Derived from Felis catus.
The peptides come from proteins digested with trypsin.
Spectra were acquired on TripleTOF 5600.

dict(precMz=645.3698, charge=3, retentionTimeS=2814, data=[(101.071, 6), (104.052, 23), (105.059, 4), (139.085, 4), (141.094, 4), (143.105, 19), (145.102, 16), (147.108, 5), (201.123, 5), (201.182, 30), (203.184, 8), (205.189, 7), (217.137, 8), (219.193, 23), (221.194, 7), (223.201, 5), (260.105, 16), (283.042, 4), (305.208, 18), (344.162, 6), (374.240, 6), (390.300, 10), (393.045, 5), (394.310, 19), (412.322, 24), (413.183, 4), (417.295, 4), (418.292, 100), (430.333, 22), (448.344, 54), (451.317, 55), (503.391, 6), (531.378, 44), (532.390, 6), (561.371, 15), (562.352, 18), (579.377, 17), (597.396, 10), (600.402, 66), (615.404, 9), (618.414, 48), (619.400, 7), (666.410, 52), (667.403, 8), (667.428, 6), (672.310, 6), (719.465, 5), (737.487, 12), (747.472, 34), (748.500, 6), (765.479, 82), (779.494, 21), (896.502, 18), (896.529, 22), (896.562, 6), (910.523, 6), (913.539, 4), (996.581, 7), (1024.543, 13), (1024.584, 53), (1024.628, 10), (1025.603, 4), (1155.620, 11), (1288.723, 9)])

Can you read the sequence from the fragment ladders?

The precursor m/z of 645.3698 at charge 3+ translates to a neutral mass of 1933.088 Da.

Start at 19.018 (water plus a proton) and follow the y series from the C-terminus:
y1 451.317: +432.299 = K(+304.21)
y2 579.377: +128.060 = Q
y3 666.410: +87.033 = S
y4 779.494: +113.084 = L/I
y5 910.523: +131.029 = M
Going from the last y ion to the whole peptide (MH+): 1023.57 = residues not identified by this step

b ladder, read from the N-terminal end, beginning with a proton (1.007):
b1 418.292: +417.285 = L/I with the terminal +304.21
b2 531.378: +113.086 = L/I
b3 618.414: +87.036 = S
b4 765.479: +147.065 = F
b5 896.529: +131.050 = M
b6 1024.584: +128.055 = Q
b7 1155.620: +131.036 = M

Matched to [iTRAQ8plex]-LISFMQMLSQK[iTRAQ8plex], 1933.099 Da calc. Caveat: nothing in these steps tells L from I.

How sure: 99%
Matched peaks: Q immonium = 101.071; M immonium = 104.052; int IS = 201.123; int MQ = 260.105; a1 = 390.300; b1 = 418.292; y1 = 451.317; a2 = 503.391; b2 = 531.378; y2-NH3 = 562.352; y2 = 579.377; b3-H2O = 600.402; b3 = 618.414; y3 = 666.410; a4 = 737.487; b4-H2O = 747.472; b4 = 765.479; y4 = 779.494; b5 = 896.529; y5 = 910.523; a6 = 996.581; b6 = 1024.584; b7 = 1155.620